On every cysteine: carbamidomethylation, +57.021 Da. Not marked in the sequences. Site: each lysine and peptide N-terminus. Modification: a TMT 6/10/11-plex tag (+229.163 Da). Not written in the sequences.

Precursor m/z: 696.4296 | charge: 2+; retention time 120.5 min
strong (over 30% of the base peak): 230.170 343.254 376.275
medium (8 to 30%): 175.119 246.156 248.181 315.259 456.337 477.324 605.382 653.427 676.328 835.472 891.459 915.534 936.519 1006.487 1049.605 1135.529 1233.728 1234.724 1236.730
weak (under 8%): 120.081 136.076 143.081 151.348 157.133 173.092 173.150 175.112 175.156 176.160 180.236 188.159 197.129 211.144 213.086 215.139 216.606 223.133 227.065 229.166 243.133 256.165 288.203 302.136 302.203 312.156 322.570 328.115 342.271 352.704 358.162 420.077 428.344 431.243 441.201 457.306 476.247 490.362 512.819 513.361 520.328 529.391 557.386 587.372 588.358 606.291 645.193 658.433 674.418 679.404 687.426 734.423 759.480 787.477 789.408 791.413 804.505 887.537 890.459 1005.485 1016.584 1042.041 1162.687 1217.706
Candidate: ILTTEQTK [near certain, 99%]
Mods: only the fixed ones | Matched intensity: 56% | Backbone bonds with an ion: 7 of 7 | Source protein: Dystonin (DST, Q03001) | Position in protein: 489-496 | Organism: Homo sapiens | Observed mass: 1390.845 Da | Stretches of unproven order: none
Ion assignments: {"cleaved tag": 230.170, "a1": 315.259, "b1": 343.254, "y1": 376.275, "a2": 428.344, "b2": 456.337, "y2": 477.324, "a3": 529.391, "b3": 557.386, "y3-H2O": 587.372, "y3-NH3": 588.358, "y3": 605.382, "b4": 658.433, "p-H2O^2+": 687.426, "y4": 734.423, "a5": 759.480, "b5": 787.477, "y5": 835.472, "a6": 887.537, "b6": 915.534, "y6": 936.519, "b7": 1016.584, "y7": 1049.605}

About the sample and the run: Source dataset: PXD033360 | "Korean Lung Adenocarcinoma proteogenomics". Taxon: Homo sapiens. Experimental condition: material: lung tissue; clinical group: never-smoker lung adenocarcinoma without EGFR or ALK alteration; extract: tryptic peptides, high-pH reversed-phase fraction, global proteome; fraction: 10. Protease: trypsin. Acquisition: HCD on Q Exactive.